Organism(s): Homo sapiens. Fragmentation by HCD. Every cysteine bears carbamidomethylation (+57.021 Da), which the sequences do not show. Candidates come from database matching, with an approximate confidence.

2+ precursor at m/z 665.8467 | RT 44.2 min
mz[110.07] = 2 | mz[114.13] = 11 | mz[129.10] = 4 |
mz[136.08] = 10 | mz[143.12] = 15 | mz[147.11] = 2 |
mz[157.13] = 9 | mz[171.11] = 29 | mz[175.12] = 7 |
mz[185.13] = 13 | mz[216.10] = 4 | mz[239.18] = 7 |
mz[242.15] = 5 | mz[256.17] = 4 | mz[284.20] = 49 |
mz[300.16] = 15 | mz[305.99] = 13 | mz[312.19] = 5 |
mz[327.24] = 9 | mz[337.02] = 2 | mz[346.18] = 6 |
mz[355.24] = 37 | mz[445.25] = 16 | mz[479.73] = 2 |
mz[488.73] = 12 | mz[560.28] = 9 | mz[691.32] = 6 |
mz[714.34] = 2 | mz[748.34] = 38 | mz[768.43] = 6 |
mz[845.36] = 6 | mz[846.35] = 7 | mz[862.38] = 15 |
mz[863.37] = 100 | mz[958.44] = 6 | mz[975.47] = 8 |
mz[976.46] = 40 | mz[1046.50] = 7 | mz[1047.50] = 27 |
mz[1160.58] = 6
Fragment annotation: 175.12 (y1) | 346.18 (y3) | 445.25 (y4) | 560.28 (y5) | 691.32 (y6) | 748.34 (y7) | 863.37 (y8) | 976.46 (y9) | 488.73 (y9^2) | 1047.50 (y10) | 1160.58 (y11) | 171.11 (b2) | 284.20 (b3) | 355.24 (b4) | 845.36 (y8-H2O) | 846.35 (y8-NH3) | 958.44 (y9-H2O) | 479.73 (y9-H2O^2) | 143.12 (a2) | 327.24 (a4) | 157.13 (LA-CO internal) | 185.13 (LA internal) | 300.16 (AIN(deam) internal)
Call: AVLAIN(deam)GMDVNGR
Estimated confidence: confident, 99%
PTMs: deamidation on N6
Mass error: +5.8 ppm
Share of listed intensity explained: 81%
Measured neutral mass: 1329.679 Da
Residues whose order the peaks leave open: A1-V2, N11-G12